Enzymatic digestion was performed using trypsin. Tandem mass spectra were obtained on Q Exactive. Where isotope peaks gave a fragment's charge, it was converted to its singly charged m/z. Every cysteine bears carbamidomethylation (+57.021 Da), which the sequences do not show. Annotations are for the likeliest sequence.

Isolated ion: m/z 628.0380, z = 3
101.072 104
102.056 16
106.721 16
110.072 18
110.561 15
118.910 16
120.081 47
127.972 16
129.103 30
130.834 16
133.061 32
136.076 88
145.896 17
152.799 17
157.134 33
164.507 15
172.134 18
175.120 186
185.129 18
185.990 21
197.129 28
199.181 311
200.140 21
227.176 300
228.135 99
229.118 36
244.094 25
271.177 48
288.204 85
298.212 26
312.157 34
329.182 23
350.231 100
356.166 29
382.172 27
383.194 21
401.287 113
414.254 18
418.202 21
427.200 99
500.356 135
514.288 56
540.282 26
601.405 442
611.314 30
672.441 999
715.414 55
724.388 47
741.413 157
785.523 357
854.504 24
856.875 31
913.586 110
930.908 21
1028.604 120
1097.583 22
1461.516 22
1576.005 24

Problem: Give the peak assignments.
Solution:
| m/z | ion |
|---|---|
| 101.072 | Q immonium |
| 157.134 | int(LA-CO) |
| 175.120 | y1 |
| 185.129 | int(LA) |
| 199.181 | a2 |
| 200.140 | int(LN-CO) |
| 227.176 | b2 |
| 228.135 | int(LN) |
| 229.118 | int(ID) |
| 244.094 | int(DQ) |
| 271.177 | y2-NH3 |
| 288.204 | y2 |
| 298.212 | b3 |
| 329.182 | int(TLN) |
| 401.287 | y3 |
| 500.356 | y4 |
| 514.288 | b5 |
| 601.405 | y5 |
| 672.441 | y6 |
| 724.388 | b7-NH3 |
| 741.413 | b7 |
| 785.523 | y7 |
| 854.504 | b8 |
| 913.586 | y8 |
| 1028.604 | y9 |
| 1097.583 | b10 |

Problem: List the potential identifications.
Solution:
  LLADTLNIDQIATVLLR (prob. 99%)

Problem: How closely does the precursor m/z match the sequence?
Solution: Calc. m/z 628.0384, error -0.7 ppm.

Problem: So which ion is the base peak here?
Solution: It is y6 at m/z 672.441: the last 6 residues (ATVLLR), charge 1+.

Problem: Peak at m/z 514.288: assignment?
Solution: m/z 514.288 is labelled b5, which refers to the first 5 residues (LLADT), charge 1+.

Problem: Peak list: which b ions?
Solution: b2, b3, b5, b7, b8 and b10.